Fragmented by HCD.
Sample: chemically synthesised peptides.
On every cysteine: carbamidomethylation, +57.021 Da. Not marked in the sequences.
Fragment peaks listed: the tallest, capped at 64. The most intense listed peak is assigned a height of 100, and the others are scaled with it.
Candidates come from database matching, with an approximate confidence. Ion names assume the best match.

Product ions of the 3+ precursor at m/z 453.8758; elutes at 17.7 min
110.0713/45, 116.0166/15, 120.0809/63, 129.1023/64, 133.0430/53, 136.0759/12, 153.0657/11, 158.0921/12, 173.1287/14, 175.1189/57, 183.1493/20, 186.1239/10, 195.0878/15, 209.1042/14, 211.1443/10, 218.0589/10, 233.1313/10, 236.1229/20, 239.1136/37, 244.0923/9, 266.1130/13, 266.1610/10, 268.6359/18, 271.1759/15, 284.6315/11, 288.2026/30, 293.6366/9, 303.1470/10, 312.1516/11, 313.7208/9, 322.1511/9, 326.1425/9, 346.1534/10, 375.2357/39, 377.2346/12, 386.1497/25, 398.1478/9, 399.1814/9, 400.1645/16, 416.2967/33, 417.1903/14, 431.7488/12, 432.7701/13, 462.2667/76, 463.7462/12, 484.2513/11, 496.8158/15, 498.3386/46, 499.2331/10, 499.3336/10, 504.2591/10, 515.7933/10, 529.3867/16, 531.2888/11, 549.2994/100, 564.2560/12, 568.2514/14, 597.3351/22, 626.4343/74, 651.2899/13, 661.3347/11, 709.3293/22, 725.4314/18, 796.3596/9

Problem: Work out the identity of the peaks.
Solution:
y1 +R	175.12
y2 +I	288.20
y3 +S	375.24
y4 +S	462.27
y5 +S	549.30
y6 +C	709.33
y7 +S	796.36
b2 +CG	218.06
b3 +K	346.15
b4 +A	417.19
b5 +F	564.26
b6 +S	651.29
y1-NH3	158.09
y2-NH3	271.18
y5-H2O	531.29
b4-H2O	399.18
b4-NH3	400.16
a1	133.04
internal GK	186.12
imm(F)	120.08

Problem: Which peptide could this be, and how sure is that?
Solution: CGKAFSCSSSIR [confident]

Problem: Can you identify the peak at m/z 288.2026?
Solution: The m/z 288.2026 peak is y2, meaning the last 2 residues (IR), charge 1+.

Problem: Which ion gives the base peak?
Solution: The peak at m/z 549.2994 is assigned to y5, which represents the last 5 residues (SSSIR), charge 1+.

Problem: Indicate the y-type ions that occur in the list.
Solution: y1, y2, y3, y4, y5, y6 and y7.

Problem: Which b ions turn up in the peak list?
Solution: b2, b3, b4, b5 and b6.